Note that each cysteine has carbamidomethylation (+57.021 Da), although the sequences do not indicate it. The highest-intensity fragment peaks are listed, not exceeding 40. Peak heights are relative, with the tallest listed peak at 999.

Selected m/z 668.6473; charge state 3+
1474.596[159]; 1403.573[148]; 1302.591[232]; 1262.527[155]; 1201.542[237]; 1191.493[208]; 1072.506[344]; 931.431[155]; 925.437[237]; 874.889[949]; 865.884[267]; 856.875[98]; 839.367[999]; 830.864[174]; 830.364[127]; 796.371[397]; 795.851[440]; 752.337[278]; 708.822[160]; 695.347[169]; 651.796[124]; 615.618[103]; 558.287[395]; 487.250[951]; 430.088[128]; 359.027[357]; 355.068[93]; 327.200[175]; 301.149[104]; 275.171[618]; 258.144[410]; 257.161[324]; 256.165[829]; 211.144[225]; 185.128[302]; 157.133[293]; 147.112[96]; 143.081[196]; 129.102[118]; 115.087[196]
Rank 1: AAIASSSNTEFETHAPDQK
Probability correct: 0.99
Other possibilities: n/a
PTMs: none | Calculated mass: 2002.9232 Da | Precursor error: -1.6 ppm | Source protein: Partitioning defective 6 homolog beta (PARD6B, Q9BYG5) | Residues: 343-361 | Protein's organism: Homo sapiens
Matched peaks:
y1 147.112
y2 275.171
y4 487.250
y5 558.287
y6 695.347
y8 925.437
y9 1072.506
y10 1201.542
y11 1302.591
y11++ 651.796
y12++ 708.822
y13++ 752.337
y14++ 795.851
y15++ 839.367
y16++ 874.889
y17++ 931.431
b2 143.081
b3 256.165
b4 327.200
y1-H2O 129.102
y2-H2O 257.161
y2-NH3 258.144
y15-H2O++ 830.364
y16-H2O++ 865.884
b17-NH3++ 856.875
a2 115.087
int(AI-CO) 157.133
int(AI) 185.128
y15-H2O++ iso1 830.864

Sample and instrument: The sample was obtained from Homo sapiens. Fragmentation | HCD.